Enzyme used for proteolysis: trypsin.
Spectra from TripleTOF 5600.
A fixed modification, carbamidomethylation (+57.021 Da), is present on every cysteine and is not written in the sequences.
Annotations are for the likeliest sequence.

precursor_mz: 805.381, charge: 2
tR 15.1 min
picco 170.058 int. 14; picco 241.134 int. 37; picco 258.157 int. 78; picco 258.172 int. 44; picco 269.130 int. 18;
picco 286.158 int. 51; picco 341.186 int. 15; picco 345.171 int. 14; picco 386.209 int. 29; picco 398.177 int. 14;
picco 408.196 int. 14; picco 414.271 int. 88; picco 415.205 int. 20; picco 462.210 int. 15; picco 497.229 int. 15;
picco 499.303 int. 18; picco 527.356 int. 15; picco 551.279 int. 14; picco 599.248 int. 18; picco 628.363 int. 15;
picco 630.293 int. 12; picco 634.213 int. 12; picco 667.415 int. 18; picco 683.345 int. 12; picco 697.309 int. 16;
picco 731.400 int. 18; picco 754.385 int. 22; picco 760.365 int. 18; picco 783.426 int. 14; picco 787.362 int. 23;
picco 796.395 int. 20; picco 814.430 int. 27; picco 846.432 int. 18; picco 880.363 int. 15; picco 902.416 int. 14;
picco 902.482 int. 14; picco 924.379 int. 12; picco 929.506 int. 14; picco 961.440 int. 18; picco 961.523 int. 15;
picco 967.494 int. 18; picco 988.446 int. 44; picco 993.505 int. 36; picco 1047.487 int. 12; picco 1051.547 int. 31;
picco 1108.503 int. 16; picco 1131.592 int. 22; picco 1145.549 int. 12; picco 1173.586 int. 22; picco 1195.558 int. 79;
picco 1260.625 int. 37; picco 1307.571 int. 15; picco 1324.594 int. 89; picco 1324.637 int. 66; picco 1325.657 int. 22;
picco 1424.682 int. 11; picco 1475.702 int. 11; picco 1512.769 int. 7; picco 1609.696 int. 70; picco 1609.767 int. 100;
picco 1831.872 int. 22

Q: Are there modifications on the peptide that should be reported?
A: Yes, the peptide has oxidation on M9.

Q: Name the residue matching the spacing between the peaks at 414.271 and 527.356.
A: The gap comes to 113.085. The residue that fits is leucine or isoleucine (L/I), residue mass 113.084.

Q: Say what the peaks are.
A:
- 258.157: a(2)
- 286.158: b(2)
- 414.271: y(4)
- 415.205: b(3)
- 527.356: y(5)
- 599.248: b(5)-H2O
- 667.415: y(7)-CH4SO
- 731.400: y(7)
- 846.432: y(8)
- 929.506: y(9)-CH4SO
- 993.505: y(9)
- 1195.558: y(11)
- 1307.571: y(12)-NH3
- 1324.594: y(12)

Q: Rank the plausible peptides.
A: WVESDFDGM(ox)IPGLK
Confidence: 99%

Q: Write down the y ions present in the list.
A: y4, y5, y7, y8, y9, y11 and y12.

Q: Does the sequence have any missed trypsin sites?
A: It has none.